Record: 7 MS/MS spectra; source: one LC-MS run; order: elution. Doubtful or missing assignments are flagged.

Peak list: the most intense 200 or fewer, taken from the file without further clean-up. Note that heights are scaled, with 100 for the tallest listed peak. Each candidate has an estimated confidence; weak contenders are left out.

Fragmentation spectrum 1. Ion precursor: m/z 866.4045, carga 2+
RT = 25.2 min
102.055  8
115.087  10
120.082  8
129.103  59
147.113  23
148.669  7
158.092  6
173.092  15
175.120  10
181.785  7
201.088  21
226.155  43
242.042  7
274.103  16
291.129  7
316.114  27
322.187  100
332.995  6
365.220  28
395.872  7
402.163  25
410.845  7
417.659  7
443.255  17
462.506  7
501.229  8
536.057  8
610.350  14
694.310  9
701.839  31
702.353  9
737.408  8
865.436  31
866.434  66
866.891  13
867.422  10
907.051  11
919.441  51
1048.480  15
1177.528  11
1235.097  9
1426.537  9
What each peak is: y1 +R (175.120), y2 +F (322.187), y5 +C(cam)PD (694.310), y7 +PK (919.441), y8 +E (1048.480), y9 +E (1177.528), y11++ +PK (701.839), b2 +AE (201.088), y1-NH3 (158.092), a2 (173.092), internal PK (226.155), imm E (102.055), imm F (120.082)
Best candidate: AEEPKEEPKC(cam)PDFR
Match confidence: near certain

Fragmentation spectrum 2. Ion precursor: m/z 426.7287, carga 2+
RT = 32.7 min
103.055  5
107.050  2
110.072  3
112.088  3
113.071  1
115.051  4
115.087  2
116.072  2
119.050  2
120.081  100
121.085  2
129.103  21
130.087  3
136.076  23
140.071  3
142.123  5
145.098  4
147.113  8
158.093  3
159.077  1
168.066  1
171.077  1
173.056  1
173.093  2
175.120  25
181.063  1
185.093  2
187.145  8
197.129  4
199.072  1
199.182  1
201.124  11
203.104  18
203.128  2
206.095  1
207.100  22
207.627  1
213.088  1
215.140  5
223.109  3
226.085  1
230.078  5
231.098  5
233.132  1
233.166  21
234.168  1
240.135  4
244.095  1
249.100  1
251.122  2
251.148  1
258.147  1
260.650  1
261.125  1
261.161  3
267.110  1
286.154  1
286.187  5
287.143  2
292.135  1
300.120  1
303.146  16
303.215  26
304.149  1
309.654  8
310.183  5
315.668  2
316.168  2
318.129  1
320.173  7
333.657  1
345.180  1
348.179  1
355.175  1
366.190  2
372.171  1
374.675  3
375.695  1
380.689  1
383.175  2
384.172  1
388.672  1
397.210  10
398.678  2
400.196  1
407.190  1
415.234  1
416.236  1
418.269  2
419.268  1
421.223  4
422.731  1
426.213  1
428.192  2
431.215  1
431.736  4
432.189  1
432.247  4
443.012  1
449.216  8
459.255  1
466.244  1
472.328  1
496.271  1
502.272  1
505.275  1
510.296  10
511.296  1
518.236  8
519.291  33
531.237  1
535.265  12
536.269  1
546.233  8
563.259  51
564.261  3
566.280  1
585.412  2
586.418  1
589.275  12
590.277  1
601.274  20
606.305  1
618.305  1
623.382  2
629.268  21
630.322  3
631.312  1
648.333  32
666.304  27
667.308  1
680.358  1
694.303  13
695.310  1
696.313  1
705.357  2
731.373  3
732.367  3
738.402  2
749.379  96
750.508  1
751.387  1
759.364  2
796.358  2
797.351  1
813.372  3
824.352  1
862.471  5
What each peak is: y1 +K (147.113), y2 +Y (310.183), y3 +S (397.210), y4 +I (510.296), y5 +I (623.382), y6 +D (738.402), b2 +GG (115.051), b3 +D (230.078), y1-H2O (129.103), y1-NH3 (130.087), imm Y (136.076), y4 iso1 (511.296)
Best candidate: GGDIISYK
Match confidence: very likely
Probable second peptide in the scan: YRENMFITESEKR [z=4] - y1 (175.120), y2 (303.215), b2 (320.173), b3 (449.216), y4 (519.291), b4 (563.259), y5 (648.333), b5 (694.303), y6 (749.379), y7 (862.471)

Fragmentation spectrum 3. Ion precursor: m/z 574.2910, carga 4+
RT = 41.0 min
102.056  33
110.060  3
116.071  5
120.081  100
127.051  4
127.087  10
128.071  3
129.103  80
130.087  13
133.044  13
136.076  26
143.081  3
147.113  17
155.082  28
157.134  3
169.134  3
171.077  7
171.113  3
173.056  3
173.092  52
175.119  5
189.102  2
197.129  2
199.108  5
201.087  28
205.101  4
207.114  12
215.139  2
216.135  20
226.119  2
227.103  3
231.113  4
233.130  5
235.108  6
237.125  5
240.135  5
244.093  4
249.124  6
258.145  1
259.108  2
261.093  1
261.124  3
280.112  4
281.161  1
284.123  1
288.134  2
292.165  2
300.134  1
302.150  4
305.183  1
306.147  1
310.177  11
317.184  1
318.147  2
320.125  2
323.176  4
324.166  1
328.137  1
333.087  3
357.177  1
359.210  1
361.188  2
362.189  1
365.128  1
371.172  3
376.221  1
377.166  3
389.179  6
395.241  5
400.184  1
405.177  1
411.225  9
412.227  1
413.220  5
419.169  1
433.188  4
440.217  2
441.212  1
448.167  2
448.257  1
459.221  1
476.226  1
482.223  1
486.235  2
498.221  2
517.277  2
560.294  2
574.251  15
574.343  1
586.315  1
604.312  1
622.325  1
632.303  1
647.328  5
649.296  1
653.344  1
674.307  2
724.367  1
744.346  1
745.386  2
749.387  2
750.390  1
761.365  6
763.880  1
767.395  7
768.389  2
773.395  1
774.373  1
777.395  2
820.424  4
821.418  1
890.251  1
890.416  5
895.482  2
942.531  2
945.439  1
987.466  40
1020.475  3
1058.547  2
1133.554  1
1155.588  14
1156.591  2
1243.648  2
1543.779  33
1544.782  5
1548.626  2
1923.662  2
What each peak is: y1 +K (147.113), y2 +Y (310.177), y3 +T (411.225), y5 +EI (653.344), y6 +N (767.395), y7 +K (895.482), y8 +Y (1058.547), y13 (1543.779), b2 +AE (201.087), y1-H2O (129.103), y1-NH3 (130.087), y2-H2O (292.165), y6-H2O (749.387), y13-NH3++ (763.880), a2 (173.092), internal PG-CO (127.087), internal PG (155.082), internal IT-H2O (197.129), internal FS-CO (207.114), internal IT (215.139), internal SK (216.135), internal PY-CO (233.130), internal FS (235.108), internal NE (244.093), internal PY (261.124), internal PGF (302.150), internal TSK (317.184), internal NEI (357.177), internal PGFS (389.179), internal PGFSP (486.235), internal PYKNE (632.303), internal PGFSPY (649.296), internal PYKNEI (745.386), imm E (102.056), imm F (120.081), imm Y (136.076), y3 iso1 (412.227), y6-H2O iso1 (750.390), y13 iso1 (1544.782)
Best candidate: AEFSTSKPGFSPYKNEITYK
Match confidence: near certain
Probable second peptide in the scan: GDC(cam)FGTVPENSFTHR [z=3] - b2 (173.056), y1 (175.119), b3 (333.087), y4 (560.294), y5 (647.328), y6 (761.365), y7 (890.416), y8 (987.466)

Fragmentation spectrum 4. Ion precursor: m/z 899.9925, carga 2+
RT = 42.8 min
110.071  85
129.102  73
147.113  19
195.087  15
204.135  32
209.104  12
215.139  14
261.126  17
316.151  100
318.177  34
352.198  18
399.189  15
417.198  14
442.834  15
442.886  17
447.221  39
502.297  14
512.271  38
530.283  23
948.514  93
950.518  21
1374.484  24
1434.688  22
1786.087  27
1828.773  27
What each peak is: y1 +K (147.113), y2 +G (204.135), y3 +N (318.177), y4 +E (447.221), b3 +SDI (316.151), b5 +IT (530.283), b9 (948.514), y1-H2O (129.102), b5-H2O (512.271), internal HA (209.104), internal IT (215.139), internal PY (261.126), internal TLH (352.198), imm H (110.071)
Best candidate: SDIITLHAPYIKENGK
Match confidence: likely
Other contenders: SDITILHAPYIKENGK (long shot)
The order of two neighbouring residues is in doubt.

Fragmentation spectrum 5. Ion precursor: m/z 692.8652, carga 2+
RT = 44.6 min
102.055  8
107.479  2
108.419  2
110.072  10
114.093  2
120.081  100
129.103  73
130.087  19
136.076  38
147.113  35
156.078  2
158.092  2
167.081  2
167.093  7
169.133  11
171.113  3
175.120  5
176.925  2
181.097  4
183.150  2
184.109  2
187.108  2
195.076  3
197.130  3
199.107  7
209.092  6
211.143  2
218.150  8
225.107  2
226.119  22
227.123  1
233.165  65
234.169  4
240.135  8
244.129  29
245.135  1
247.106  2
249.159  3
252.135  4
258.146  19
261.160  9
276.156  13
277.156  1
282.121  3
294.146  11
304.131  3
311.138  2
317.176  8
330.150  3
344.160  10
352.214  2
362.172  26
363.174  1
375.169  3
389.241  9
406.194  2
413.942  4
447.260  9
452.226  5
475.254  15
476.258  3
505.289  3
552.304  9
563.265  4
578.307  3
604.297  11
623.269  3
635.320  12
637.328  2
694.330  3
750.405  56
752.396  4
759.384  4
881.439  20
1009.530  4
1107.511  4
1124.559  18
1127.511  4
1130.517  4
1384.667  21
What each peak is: y1 +K (147.113), y2 +E (276.156), y3 +L (389.241), y4 +Y (552.304), y6 +PT (750.405), y7 +M (881.439), y8 +K (1009.530), y9 +D (1124.559), b2 +FI (261.160), b5 +DKM (635.320), y1-H2O (129.103), y1-NH3 (130.087), y2-H2O (258.146), a2 (233.165), internal PT-CO (171.113), internal PT-H2O (181.097), internal PT (199.107), internal DK (244.129), internal YL-CO (249.159), internal YL (277.156), internal MPT (330.150), internal PTY-H2O (344.160), internal PTY (362.172), internal DKM (375.169), internal PTYL (475.254), internal PTYLE (604.297), imm E (102.055), imm F (120.081), imm Y (136.076), a2 iso1 (234.169), internal DK iso1 (245.135), internal PTY iso1 (363.174), internal PTYL iso1 (476.258)
Best candidate: FIDKMPTYLEK
Match confidence: near certain

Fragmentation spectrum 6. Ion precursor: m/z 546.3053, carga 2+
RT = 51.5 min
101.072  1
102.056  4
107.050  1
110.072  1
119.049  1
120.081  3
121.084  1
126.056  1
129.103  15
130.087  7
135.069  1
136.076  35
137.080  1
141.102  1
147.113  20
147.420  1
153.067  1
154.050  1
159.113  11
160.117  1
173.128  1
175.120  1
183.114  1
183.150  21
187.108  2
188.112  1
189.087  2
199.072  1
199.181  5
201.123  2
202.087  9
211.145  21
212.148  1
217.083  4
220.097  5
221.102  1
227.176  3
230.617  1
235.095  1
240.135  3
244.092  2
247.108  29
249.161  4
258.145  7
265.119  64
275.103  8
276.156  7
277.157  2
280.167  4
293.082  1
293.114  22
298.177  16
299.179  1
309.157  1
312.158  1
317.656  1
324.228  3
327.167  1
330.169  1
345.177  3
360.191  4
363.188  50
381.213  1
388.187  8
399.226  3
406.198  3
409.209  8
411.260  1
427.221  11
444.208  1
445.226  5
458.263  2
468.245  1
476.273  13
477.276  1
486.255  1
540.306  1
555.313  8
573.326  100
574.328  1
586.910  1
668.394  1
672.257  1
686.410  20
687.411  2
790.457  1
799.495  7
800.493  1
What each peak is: y1 +K (147.113), y2 +E (276.156), y3 +S (363.188), y4 +L (476.273), y5 +P (573.326), y6 +L (686.410), y7 +L (799.495), b2 +EY (293.114), b3 +L (406.198), y1-H2O (129.103), y1-NH3 (130.087), y2-H2O (258.145), y3-H2O (345.177), y4-H2O (458.263), y5-H2O (555.313), y6-H2O (668.394), b2-H2O (275.103), b3-H2O (388.187), a1 (102.056), a2 (265.119), internal LS-CO (173.128), internal LS-H2O (183.114), internal LP-CO (183.150), internal SE-CO (189.087), internal SE-H2O (199.072), internal LL-CO (199.181), internal LS (201.123), internal LP (211.145), internal SE (217.083), internal LL (227.176), internal YL-CO (249.161), internal YL (277.157), internal PLS-H2O (280.167), internal PLS (298.177), internal LSE-H2O (312.158), internal LLP (324.228), internal LSE (330.169), internal LPLS (411.260), internal PLSE (427.221), imm Y (136.076), imm Y iso1 (137.080), internal LP iso1 (212.148), internal PLS iso1 (299.179), y4 iso1 (477.276), y5 iso1 (574.328), y6 iso1 (687.411), y7 iso1 (800.493)
Best candidate: EYLLPLSEK
Match confidence: near certain

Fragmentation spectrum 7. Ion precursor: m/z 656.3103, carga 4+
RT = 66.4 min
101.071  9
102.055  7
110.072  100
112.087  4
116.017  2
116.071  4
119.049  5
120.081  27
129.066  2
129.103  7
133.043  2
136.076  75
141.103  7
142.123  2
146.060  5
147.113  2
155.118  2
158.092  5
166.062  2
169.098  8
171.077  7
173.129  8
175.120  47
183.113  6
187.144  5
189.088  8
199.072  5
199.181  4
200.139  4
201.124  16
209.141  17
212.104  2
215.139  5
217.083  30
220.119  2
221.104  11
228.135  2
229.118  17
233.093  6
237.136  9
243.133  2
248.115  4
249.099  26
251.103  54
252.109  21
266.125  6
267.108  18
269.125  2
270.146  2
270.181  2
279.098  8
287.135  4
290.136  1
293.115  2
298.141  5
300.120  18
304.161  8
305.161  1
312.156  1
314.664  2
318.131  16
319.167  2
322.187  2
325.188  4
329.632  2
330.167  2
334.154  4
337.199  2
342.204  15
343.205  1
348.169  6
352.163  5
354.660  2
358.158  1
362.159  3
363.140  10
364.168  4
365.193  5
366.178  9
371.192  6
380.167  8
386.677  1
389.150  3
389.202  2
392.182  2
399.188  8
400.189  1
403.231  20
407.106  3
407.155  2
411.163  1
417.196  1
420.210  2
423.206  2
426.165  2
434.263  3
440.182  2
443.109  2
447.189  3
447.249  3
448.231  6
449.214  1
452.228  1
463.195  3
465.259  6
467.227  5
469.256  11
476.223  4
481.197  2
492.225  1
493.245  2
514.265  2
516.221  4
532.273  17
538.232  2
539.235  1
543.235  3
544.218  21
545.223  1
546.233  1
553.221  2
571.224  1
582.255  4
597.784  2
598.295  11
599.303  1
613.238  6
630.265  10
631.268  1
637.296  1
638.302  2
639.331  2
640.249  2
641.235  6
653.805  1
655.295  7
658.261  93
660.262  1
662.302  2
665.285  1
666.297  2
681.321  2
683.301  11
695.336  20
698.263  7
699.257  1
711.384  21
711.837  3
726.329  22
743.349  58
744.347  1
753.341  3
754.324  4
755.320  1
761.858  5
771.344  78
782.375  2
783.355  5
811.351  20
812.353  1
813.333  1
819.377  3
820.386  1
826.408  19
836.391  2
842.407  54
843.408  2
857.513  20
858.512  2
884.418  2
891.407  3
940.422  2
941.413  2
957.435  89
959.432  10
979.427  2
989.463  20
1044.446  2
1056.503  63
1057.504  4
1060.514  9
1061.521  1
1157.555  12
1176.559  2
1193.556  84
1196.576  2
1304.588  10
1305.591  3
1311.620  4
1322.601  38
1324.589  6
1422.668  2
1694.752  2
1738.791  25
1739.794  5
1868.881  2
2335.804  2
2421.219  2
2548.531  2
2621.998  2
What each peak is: y1 +R (175.120), y2 +E (304.161), y3 +V (403.231), y4 +E (532.273), y5 +Y (695.336), y5++ (348.169), y6 +F (842.407), y7 +D (957.435), y8 +V (1056.503), y9 +H (1193.556), y10 +E (1322.601), y12++ +TV (761.858), y13++ +D (819.377), y14 +T (1738.791), b2 +DY (279.098), b3 +Q (407.155), b4 +H (544.218), b5 +N (658.261), b5++ (329.632), b6 +I (771.344), b7 +I (884.418), b8++ +T (493.245), y1-NH3 (158.092), y2-NH3 (287.135), y4-H2O (514.265), y10-H2O (1304.588), b3-H2O (389.150), b5-H2O (640.249), b5-NH3 (641.235), b6-H2O (753.341), b6-NH3 (754.324), a2 (251.103), a4 (516.221), a5 (630.265), a6 (743.349), prec++ (1311.620), internal TV-CO (173.129), internal TV-H2O (183.113), internal IT-CO (187.144), internal TD-CO (189.088), internal TD-H2O (199.072), internal NI-CO (200.139), internal TV (201.124), internal HV-CO (209.141), internal IT (215.139), internal TD (217.083), internal NI (228.135), internal VE (229.118), internal HV (237.136), internal EH-H2O (249.099), internal HN (252.109), internal QH (266.125), internal EH (267.108), internal YE (293.115), internal TDT-H2O (300.120), internal ITD-H2O (312.156), internal TDT (318.131), internal ITD (330.167), internal HVD (352.163), internal HNI (365.193), internal VEH (366.178), internal QHN (380.167), internal YEV (392.182), internal TDTV (417.196), internal DFY (426.165), internal FYE (440.182), internal TVEH (467.227), internal YQHN (543.235), imm Q (101.071), imm E (102.055), imm H (110.072), imm R-NH3 (112.087), imm F (120.081), imm Y (136.076), b4 iso1 (545.223), a5 iso1 (631.268), a6 iso1 (744.347), y6 iso1 (843.408), y8 iso1 (1057.504), y10-H2O iso1 (1305.591), y14 iso1 (1739.794)
Best candidate: DYQHNIITDTVEHVDFYEVER
Match confidence: near certain
Probable second peptide in the scan: KYMDC(cam)LPAYDLEFFR [z=3] - y2 (322.187), b3 (423.206), y3 (469.256), b4 (538.232), b5 (698.263), y5 (711.384), b6 (811.351), y6 (826.408), y8 (1060.514)

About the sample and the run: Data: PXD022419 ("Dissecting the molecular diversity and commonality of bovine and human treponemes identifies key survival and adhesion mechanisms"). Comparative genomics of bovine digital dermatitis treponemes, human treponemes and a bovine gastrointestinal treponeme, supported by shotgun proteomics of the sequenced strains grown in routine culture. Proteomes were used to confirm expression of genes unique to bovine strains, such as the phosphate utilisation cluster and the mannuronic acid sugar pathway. Experimental condition: material: cell pellet. Protein digestion was performed with trypsin. Instrument | Q Exactive.